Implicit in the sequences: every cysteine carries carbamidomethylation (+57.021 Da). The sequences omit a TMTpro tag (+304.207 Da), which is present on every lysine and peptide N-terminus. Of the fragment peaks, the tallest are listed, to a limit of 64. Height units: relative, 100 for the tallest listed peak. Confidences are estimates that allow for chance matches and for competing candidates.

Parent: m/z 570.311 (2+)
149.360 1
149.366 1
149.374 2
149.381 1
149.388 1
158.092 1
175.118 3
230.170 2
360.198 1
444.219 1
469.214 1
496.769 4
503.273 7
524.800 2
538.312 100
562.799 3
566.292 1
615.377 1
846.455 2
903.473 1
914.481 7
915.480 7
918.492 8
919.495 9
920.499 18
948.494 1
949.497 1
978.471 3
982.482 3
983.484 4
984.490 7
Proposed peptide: GGM(+15.99)LTNAR (0.90)
Modified residues: oxidation on M3
Intensity explained: 54%
From protein: Small ribosomal subunit protein uS2m (MRPS2, Q9Y399)
Species: Homo sapiens
Peak identities:
175.12,y1
360.20,y3
566.29,b3
158.09,y1-NH3
444.22,y4-NH3
615.38,b4-CH4SO
948.49,b7-NH3
538.31,precursor-CH4SO++
949.50,b7-NH3 isotope

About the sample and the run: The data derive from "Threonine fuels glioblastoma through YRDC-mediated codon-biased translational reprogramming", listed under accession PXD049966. In terms of species, the sample is from Homo sapiens. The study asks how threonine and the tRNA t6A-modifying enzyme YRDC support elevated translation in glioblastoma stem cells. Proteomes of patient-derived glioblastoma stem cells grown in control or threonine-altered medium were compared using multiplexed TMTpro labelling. Conditions of this sample: strain: GSC456; material: glioblastoma stem cells; health: glioblastoma; fraction: 04. Peptides were produced with trypsin as the protease. How were the spectra acquired? On Orbitrap Fusion Lumos, using HCD.